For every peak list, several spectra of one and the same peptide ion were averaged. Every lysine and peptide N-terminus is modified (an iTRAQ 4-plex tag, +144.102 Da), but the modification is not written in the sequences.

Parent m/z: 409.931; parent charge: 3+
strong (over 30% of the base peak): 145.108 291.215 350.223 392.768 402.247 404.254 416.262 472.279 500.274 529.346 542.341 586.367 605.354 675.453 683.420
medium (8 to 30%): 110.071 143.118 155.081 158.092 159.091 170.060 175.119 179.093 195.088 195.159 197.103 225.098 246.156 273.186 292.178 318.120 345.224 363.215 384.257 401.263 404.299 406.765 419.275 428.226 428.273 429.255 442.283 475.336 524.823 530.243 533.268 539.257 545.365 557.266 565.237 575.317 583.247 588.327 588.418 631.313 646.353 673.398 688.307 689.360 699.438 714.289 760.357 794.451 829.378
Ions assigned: 145.108 = whole tag, 158.092 = y1-NH3, 175.119 = y1, 273.186 = b2^2, 345.224 = y3, 350.223 = b4^2, 404.254 = precursor-NH3^3, 406.765 = b5^2, 416.262 = y4, 442.283 = b6^2, 529.346 = y5, 545.365 = b2, 586.367 = y6, 683.420 = y7, 699.438 = b4, 794.451 = y8-NH3
Likeliest peptide: KQPGIAIGR
Confidence: 0.99
Monoisotopic mass: 1226.7703 Da
Explained intensity: 36%

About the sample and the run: Taxonomy: Plasmodium falciparum. Fragmented using HCD.